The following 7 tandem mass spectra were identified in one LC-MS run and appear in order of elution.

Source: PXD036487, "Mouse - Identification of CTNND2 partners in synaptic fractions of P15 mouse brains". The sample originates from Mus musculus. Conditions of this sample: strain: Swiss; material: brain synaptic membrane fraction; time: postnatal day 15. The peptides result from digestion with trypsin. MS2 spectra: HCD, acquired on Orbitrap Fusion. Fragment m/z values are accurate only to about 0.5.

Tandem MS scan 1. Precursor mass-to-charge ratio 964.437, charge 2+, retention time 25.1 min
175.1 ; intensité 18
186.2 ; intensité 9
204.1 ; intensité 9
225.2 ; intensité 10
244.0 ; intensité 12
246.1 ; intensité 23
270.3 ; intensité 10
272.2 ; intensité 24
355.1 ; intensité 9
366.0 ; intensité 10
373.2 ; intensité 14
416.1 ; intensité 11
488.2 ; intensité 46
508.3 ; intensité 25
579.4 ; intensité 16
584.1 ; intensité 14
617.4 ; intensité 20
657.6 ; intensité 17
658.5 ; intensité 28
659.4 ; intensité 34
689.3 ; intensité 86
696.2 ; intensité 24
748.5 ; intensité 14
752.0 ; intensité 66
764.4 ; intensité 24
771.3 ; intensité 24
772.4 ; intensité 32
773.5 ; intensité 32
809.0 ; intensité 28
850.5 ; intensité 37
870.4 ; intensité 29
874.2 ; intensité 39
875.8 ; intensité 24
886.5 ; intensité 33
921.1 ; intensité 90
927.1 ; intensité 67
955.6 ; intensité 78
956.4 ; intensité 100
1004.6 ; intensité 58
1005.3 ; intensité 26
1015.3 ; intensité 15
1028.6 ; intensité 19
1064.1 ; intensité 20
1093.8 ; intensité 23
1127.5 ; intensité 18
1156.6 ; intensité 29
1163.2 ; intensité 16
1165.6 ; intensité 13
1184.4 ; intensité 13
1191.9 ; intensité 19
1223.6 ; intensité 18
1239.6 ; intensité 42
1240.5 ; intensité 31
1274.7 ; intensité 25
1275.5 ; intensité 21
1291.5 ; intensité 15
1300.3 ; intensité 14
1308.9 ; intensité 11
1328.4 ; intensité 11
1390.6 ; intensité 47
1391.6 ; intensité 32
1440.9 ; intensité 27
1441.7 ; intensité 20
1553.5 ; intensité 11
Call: RDTDAYSDLSDGEKEAR [0.99]
Chemical formula: C77H122N24O34 | Calculated mass: 1926.8555 Da | Backbone bonds with an ion: 9 of 16 | Order not fixed by the main ion series: A5-D8, L9-D11, G12-K14
Marked peaks: 175.1: y1 | 244.0: a2 | 246.1: y2 | 272.2: b2 | 355.1: b3-H2O | 373.2: b3 | 488.2: b4 | 689.3: y6 | 886.5: y16^2 | 955.6: parent-H2O^2 | 956.4: parent-NH3^2 | 1004.6: y9 | 1239.6: b11 | 1240.5: b11 13C | 1440.9: y13 | 1441.7: y13 13C | 1553.5: b14

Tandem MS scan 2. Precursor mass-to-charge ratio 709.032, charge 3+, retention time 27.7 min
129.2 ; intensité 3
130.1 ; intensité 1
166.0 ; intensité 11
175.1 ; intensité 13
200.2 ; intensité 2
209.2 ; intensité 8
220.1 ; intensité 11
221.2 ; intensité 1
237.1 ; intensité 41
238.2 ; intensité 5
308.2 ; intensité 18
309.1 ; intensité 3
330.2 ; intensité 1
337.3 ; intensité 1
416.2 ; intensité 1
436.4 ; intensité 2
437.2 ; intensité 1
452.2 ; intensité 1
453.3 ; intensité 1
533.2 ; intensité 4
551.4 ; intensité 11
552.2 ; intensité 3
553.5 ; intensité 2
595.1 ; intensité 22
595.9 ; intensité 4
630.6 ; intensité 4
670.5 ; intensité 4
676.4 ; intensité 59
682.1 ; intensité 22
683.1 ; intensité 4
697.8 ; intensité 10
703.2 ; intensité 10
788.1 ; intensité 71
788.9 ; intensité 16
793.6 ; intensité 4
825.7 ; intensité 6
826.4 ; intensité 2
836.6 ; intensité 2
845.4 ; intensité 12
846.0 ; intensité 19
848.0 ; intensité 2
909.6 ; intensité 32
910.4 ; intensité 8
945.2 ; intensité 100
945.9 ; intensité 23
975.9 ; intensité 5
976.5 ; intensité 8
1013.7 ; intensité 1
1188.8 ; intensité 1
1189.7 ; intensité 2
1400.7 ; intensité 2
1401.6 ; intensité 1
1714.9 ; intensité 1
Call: VHAKDPDAANSPIRYSIDR [0.99]
Chemical formula: C91H145N29O30 | Calculated mass: 2124.0712 Da | Backbone bonds with an ion: 7 of 18 | Order not fixed by the main ion series: P6-D7, A8-D18
Marked peaks: 175.1: y1 | 209.2: a2 | 220.1: b2-NH3 | 237.1: b2 | 308.2: b3 | 436.4: b4 | 533.2: b5-H2O | 551.4: b5 | 552.2: b5 13C | 676.4: y18^3 | 682.1: y12^2 | 703.2: parent-H2O^3 | 788.1: y14^2 | 845.4: y15^2 | 909.6: y16^2 | 945.2: y17^2 | 975.9: b18^2

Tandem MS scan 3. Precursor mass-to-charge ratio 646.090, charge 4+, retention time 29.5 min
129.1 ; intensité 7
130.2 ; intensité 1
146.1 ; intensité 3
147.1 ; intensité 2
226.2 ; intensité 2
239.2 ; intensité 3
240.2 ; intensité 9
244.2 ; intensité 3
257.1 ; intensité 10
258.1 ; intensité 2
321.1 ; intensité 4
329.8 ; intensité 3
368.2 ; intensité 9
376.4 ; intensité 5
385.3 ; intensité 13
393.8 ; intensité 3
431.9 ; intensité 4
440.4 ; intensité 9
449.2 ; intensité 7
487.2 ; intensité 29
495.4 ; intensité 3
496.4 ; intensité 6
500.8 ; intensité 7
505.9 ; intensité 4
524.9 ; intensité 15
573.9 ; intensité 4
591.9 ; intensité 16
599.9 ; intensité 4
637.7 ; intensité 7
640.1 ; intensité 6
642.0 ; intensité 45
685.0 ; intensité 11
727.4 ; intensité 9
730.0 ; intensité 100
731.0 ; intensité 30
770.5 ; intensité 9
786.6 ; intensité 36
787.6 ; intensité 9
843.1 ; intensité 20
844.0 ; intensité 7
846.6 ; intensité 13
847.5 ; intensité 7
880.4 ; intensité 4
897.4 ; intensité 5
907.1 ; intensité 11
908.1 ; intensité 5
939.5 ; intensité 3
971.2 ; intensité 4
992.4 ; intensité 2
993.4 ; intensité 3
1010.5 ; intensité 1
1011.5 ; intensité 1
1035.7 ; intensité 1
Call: QQQQQQQILPGDRKPLYHYGR [0.90]
Chemical formula: C113H177N37O33 | Calculated mass: 2580.3310 Da | Backbone bonds with an ion: 8 of 20 | Order not fixed by the main ion series: P10-P15, L16-R21
Marked peaks: 239.2: b2-H2O | 240.2: b2-NH3 | 257.1: b2 | 368.2: b3-NH3 | 385.3: b3 | 487.2: y12^3 | 524.9: y13^3 | 591.9: b15^3 | 730.0: y12^2 | 786.6: y13^2 | 843.1: y14^2 | 880.4: b7-NH3 | 897.4: b7 | 907.1: y15^2 | 971.2: y16^2 | 992.4: b8-H2O | 993.4: b8-NH3 | 1010.5: b8 | 1011.5: b8 13C

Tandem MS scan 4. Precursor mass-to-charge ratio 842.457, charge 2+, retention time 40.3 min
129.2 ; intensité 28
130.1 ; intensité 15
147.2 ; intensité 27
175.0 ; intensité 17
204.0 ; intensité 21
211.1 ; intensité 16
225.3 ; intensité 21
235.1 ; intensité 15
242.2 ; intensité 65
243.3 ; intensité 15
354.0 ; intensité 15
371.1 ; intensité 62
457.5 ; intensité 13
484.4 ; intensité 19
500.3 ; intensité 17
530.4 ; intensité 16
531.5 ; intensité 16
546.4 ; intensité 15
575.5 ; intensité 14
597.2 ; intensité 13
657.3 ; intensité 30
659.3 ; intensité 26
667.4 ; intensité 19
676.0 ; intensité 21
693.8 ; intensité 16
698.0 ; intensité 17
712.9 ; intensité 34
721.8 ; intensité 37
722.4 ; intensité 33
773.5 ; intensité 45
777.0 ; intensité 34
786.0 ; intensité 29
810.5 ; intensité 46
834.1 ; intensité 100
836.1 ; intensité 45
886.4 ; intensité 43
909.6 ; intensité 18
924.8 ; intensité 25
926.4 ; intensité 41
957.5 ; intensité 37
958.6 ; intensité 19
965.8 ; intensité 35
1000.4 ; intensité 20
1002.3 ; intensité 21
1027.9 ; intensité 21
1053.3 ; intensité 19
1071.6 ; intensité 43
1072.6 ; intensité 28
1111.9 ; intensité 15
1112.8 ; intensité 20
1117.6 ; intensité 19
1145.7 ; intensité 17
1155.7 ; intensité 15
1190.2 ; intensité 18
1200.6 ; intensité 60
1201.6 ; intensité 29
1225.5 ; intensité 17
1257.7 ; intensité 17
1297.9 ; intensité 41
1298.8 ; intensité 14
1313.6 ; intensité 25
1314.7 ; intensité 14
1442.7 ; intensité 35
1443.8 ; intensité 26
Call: LQEIENAINENRIK [0.99]
Chemical formula: C71H122N22O25 | Calculated mass: 1682.8951 Da | Backbone bonds with an ion: 11 of 13 | Order not fixed by the main ion series: N11-I13
Marked peaks: 129.2: y1-H2O | 147.2: y1 | 225.3: b2-NH3 | 242.2: b2 | 354.0: b3-NH3 | 371.1: b3 | 484.4: b4 | 530.4: y4 | 657.3: y11^2 | 659.3: y5 | 712.9: b12^2 or y12-H2O^2 | 721.8: y12^2 | 773.5: y6 | 786.0: y13^2 | 886.4: y7 | 957.5: y8 | 958.6: y8 13C | 1071.6: y9 | 1072.6: y9 13C | 1200.6: y10 | 1201.6: y10 13C | 1313.6: y11 | 1314.7: y11 13C | 1442.7: y12 | 1443.8: y12 13C

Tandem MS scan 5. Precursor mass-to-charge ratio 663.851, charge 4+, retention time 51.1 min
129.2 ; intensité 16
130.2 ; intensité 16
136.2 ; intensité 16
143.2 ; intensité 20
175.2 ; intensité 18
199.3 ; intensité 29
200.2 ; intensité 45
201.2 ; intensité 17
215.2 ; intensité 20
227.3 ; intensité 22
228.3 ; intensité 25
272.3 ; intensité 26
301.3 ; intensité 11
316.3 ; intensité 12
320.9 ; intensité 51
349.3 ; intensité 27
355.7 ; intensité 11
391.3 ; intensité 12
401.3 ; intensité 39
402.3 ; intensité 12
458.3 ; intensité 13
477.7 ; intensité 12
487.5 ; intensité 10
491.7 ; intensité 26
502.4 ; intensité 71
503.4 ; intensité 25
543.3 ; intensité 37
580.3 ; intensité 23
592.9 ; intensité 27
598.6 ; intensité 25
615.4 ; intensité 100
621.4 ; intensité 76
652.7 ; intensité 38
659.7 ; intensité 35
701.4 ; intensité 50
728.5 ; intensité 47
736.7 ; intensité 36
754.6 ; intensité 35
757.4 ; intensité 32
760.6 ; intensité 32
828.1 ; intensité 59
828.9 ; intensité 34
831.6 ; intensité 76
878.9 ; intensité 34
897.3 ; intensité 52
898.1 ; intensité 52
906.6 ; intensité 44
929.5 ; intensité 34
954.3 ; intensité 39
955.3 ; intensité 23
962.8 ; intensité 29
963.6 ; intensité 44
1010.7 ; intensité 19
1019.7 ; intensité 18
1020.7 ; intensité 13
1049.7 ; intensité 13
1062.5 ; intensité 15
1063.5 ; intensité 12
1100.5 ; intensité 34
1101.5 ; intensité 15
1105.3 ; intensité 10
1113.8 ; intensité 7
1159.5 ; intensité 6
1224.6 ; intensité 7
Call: RWEGGDPGVSNQKTPTTILLTPER [0.90]
Chemical formula: C115H186N34O38 | Calculated mass: 2651.3667 Da | Backbone bonds with an ion: 9 of 23 | Order not fixed by the main ion series: R1-G4, G5-D6, P7-V9, S10-T17, P22-E23
Marked peaks: 129.2: a1 | 175.2: y1 | 401.3: y3 | 402.3: y3 13C | 477.7: b9^2 | 502.4: y4 | 503.4: y4 13C | 615.4: y5 | 659.7: parent-H2O^4 | 701.4: b6 | 728.5: y6 | 906.6: b17^2 | 1010.7: b19-H2O^2 | 1019.7: b19^2 | 1062.5: y20^2 | 1224.6: y11-NH3

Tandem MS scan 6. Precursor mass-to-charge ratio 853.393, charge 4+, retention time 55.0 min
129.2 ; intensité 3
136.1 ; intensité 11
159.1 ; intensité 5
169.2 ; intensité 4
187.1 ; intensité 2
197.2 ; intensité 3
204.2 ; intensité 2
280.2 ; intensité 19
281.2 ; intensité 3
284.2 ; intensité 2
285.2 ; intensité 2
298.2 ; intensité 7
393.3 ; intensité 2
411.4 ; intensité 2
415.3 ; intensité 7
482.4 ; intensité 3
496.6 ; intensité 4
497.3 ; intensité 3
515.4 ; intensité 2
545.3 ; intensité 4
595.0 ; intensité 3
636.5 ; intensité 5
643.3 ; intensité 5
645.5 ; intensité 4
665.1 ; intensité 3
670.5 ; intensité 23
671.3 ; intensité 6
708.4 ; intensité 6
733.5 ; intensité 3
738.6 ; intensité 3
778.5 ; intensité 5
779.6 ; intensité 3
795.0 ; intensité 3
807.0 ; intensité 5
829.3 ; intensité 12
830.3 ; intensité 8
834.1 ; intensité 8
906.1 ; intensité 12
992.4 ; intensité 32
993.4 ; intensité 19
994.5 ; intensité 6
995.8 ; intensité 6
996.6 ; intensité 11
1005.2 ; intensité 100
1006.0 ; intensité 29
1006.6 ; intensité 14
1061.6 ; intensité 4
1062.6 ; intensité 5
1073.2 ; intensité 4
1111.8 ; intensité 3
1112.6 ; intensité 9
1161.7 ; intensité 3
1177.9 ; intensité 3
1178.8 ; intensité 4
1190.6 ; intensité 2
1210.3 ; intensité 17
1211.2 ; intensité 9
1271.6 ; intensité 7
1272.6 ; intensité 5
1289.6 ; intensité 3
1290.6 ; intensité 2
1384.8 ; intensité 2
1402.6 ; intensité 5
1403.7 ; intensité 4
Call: HFTEQWYPVTLPTGSGGSGGMGSGGGGGSGGGSGGKGK [0.90]
Chemical formula: C144H216N44O51S | Calculated mass: 3409.5382 Da | Backbone bonds with an ion: 11 of 37 | Order not fixed by the main ion series: H1-Q5, P12-T13, G14-S15, G16-S18, G19-K36, G37-K38
Marked peaks: 136.1: immonium Y | 159.1: immonium W | 187.1: y2-NH3 | 204.2: y2 | 415.3: b6^2 | 545.3: b8^2 | 595.0: b9^2 | 643.3: b5 | 645.5: b10^2 | 670.5: y27^3 | 733.5: y20^2 | 829.3: b6 | 830.3: b6 13C | 834.1: y23^2 | 906.1: y25^2 | 992.4: b7 | 993.4: b7 13C | 1005.2: y27^2 | 1161.7: y30^2 | 1210.3: y31^2 | 1271.6: b10-H2O | 1289.6: b10 | 1290.6: b10 13C | 1402.6: b11 | 1403.7: b11 13C

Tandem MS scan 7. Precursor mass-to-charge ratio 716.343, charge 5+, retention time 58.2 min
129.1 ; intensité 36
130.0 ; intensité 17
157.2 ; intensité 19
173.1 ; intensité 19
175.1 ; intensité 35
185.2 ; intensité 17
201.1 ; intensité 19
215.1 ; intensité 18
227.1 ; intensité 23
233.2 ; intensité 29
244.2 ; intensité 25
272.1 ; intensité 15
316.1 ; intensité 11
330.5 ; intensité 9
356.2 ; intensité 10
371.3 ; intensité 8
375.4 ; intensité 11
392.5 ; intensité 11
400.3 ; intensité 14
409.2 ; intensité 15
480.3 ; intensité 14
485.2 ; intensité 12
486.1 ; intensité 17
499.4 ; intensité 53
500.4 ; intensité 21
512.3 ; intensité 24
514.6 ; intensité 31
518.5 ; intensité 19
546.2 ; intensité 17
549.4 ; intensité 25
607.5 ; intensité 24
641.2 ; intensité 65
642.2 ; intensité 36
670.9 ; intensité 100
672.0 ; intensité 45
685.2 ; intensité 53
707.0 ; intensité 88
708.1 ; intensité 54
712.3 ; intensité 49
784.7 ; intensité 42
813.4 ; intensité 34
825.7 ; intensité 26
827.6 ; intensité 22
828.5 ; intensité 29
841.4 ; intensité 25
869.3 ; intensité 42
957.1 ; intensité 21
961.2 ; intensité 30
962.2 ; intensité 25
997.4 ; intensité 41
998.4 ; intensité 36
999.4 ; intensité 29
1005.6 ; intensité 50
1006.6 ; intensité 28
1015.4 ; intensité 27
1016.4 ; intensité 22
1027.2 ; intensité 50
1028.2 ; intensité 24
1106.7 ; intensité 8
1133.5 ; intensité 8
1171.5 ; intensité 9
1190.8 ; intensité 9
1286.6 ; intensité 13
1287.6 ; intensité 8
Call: FLKEAGHGTQKEEIPEEELAEDVEEIDHAER [0.99]
Chemical formula: C153H237N41O58 | Calculated mass: 3576.6856 Da | Backbone bonds with an ion: 12 of 30 | Order not fixed by the main ion series: F1-L2, K3-A5, G6-H7, G8-I14, A20-D22, V23-E24, E25-D27, A29-E30
Marked peaks: 157.2: y1-H2O | 175.1: y1 | 233.2: a2 | 371.3: b3-H2O | 375.4: y3 | 392.5: b7^2 | 512.3: y4 | 549.4: y9^2 | 670.9: y17^3 | 685.2: b18^3 | 707.0: y12^2 | 869.3: y7 | 957.1: y16^2 | 997.4: y26^3 | 1005.6: y17^2 | 1027.2: b18^2 | 1106.7: y29^3